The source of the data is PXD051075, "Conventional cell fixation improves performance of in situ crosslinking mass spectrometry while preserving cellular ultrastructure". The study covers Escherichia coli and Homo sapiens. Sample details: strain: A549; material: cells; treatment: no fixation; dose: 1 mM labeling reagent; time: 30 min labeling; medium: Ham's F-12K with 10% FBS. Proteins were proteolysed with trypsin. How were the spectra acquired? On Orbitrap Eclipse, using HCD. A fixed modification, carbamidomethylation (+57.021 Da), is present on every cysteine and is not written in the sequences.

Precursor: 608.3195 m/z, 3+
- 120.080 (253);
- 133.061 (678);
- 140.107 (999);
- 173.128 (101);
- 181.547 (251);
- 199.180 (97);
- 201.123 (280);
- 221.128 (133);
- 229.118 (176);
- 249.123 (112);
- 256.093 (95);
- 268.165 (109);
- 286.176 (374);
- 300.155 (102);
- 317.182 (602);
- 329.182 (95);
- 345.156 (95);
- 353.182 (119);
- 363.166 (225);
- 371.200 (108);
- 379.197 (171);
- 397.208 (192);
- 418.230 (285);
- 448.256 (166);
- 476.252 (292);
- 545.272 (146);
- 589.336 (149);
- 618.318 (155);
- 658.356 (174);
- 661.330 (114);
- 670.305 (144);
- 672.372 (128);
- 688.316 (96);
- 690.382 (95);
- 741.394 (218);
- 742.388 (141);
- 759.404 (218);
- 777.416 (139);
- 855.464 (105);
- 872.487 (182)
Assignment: FTNLLTSILDSAETK[Propionyl]N
Chance of being right: 90%
PTMs: propionylation on K15 | Elemental formula: C80H131N19O29 | Calculated monoisotopic mass: 1821.9360 Da | Error: +0.4 ppm | Bonds covered: 9 of 15 | Species: Homo sapiens | Residues whose order the peaks leave open: F1-T2, I8-E13
Ion assignments:
- 120.080 (253) immonium F;
- 133.061 (678) y1;
- 140.107 (999) unknown;
- 173.128 (101) int. SI-CO;
- 181.547 (251) unknown;
- 199.180 (97) unknown;
- 201.123 (280) int. SI;
- 221.128 (133) a2;
- 229.118 (176) int. LD;
- 249.123 (112) b2;
- 256.093 (95) unknown;
- 268.165 (109) int. TK[Propionyl]-H2O;
- 286.176 (374) int. TK[Propionyl];
- 300.155 (102) y2-NH3;
- 317.182 (602) y2;
- 329.182 (95) int. TNL;
- 345.156 (95) b3-H2O;
- 353.182 (119) unknown;
- 363.166 (225) b3;
- 371.200 (108) unknown;
- 379.197 (171) unknown;
- 397.208 (192) unknown;
- 418.230 (285) y3;
- 448.256 (166) a4;
- 476.252 (292) b4;
- 545.272 (146) unknown;
- 589.336 (149) b5;
- 618.318 (155) unknown;
- 658.356 (174) unknown;
- 661.330 (114) unknown;
- 670.305 (144) unknown;
- 672.372 (128) b6-H2O;
- 688.316 (96) y6-NH3;
- 690.382 (95) b6;
- 741.394 (218) unknown;
- 742.388 (141) unknown;
- 759.404 (218) b7-H2O;
- 777.416 (139) b7;
- 855.464 (105) unknown;
- 872.487 (182) b8-H2O